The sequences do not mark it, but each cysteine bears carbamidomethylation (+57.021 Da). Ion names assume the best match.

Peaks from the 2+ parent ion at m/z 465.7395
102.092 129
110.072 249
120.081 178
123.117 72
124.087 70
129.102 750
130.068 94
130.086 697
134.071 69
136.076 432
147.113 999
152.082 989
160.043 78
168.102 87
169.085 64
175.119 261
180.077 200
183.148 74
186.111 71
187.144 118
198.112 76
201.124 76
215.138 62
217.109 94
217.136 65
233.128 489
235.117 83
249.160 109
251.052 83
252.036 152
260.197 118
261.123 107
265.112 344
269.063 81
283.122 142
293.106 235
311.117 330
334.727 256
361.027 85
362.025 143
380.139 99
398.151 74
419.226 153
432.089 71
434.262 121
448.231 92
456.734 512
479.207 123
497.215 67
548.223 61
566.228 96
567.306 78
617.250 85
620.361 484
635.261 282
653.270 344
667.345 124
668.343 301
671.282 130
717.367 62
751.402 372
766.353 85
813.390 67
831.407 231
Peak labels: y_1 (147.113), a_1 (152.082), y_1-H2O (129.102), y_1-NH3 (130.086), precursor-H2O(2+) (456.734), y_6 (620.361), y_7 (751.402), b_6-H2O (653.270), b_2 (311.117), imm(H) (110.072), b_2-H2O (293.106), b_1 (180.077), a_2 (283.122), b_6 (671.282), b_4-H2O (479.207), y_4 (434.262), y_2 (260.197), b_3-H2O (380.139), b_7-H2O (766.353), SI internal (201.124), b_3 (398.151), b_4 (497.215)
Suggested sequence: (+42.01)-HMSVSSIK (99%)
PTMs: acetylation on the N-terminus
Chemical formula: C39H67N11O13S
Theoretical neutral mass: 929.4641 Da
Precursor error: +0.4 ppm
Explained intensity: 56%
Backbone bonds with an ion: 6 of 7
Protein's organism: Homo sapiens
Precursor neutral mass: 929.464 Da
Residues the ladder does not order: none

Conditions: Derived from Homo sapiens. Recorded for this sample: tag: FLAG. Proteolysis was carried out with trypsin. Note that fragmentation was by HCD.